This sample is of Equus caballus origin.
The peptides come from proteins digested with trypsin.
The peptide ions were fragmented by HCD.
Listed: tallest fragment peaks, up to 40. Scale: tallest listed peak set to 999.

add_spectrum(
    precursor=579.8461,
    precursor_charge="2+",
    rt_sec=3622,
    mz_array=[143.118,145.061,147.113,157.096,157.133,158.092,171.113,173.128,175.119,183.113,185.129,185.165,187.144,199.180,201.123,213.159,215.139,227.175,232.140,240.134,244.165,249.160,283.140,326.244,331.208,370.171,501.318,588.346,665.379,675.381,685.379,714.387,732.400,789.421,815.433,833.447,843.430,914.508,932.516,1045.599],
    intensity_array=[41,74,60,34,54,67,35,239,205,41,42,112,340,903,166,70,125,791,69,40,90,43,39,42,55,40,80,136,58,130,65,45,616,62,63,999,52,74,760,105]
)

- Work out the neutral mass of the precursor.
  Multiplying (m/z − 1.00728) by 2 gives a neutral mass of 1157.678 Da.

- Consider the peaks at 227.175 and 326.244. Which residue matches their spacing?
  The observed gap, 99.069, agrees with the residue mass of valine (V), 99.068.

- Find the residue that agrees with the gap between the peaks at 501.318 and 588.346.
  A difference of 87.028 is observed; it matches serine (S), residue mass 87.032.

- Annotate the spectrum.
  175.12 = y1 +R, 232.14 = y2 +G, 331.21 = y3 +V, 501.32 = y5 +GL, 588.35 = y6 +S, 675.38 = y7 +S, 732.40 = y8 +G, 833.45 = y9 +T, 932.52 = y10 +V, 1045.60 = y11 +L, 227.18 = b2 +IL, 326.24 = b3 +V, 158.09 = y1-NH3, 714.39 = y8-H2O, 815.43 = y9-H2O, 914.51 = y10-H2O, 199.18 = a2, 143.12 = int GL-CO, 145.06 = int GS, 157.10 = int VG, 171.11 = int GL, 173.13 = int VT-CO, 183.11 = int VT-H2O, 185.17 = int LV-CO, 201.12 = int VT, 213.16 = int LV

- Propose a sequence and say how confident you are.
  1. ILVTGSSGLVGR	0.99

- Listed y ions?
  y1, y2, y3, y5, y6, y7, y8, y9, y10 and y11.

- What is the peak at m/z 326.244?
  The signal at m/z 326.244 is annotated b3: the first 3 residues (ILV), charge 1+.

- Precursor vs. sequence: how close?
  Theoretical m/z = 579.8457, thus error = +0.7 ppm.